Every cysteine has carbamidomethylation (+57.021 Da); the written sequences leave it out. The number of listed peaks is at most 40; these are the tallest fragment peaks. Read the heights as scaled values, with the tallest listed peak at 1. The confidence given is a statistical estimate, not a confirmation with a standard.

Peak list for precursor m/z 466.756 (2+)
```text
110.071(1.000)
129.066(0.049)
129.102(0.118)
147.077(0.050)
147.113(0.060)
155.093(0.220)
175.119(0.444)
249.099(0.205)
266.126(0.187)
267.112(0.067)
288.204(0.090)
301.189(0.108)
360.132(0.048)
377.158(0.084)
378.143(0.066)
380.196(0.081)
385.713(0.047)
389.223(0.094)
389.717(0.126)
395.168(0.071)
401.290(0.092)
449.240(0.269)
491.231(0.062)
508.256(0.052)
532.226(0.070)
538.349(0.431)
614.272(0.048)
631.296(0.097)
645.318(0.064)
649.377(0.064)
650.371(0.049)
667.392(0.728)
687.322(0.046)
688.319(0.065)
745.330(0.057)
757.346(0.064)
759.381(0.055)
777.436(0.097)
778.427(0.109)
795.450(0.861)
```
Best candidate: HQEHILR [99%]
Elemental formula: C40H65N15O11
Monoisotopic mass: 931.4988 Da
Backbone bonds with an ion: 6 of 6
Source protein: Transcription intermediary factor 1-beta (TRIM28, Q13263)
Protein's organism: Homo sapiens
Peak labels: {"110.071": "imm. H", "175.119": "y1", "249.099": "b2-NH3", "266.126": "b2", "267.112": "int EH", "288.204": "y2", "377.158": "b3-H2O", "378.143": "b3-NH3", "380.196": "int EHI", "389.223": "y6-H2O++", "389.717": "y6-NH3++", "395.168": "b3", "401.290": "y3", "508.256": "int QEHI", "532.226": "b4", "538.349": "y4", "645.318": "b5", "649.377": "y5-H2O", "650.371": "y5-NH3", "667.392": "y5", "777.436": "y6-H2O", "778.427": "y6-NH3", "795.450": "y6"}

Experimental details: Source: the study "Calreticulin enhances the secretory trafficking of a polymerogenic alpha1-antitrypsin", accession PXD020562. Species: Homo sapiens. Conditions of this sample: strain: Huh7.5; material: hepatoma cells; treatment: transfected with eYFP-ATZ; extract: GFP-Trap pull-down of eYFP-ATZ. The protease used was trypsin. These are HCD spectra.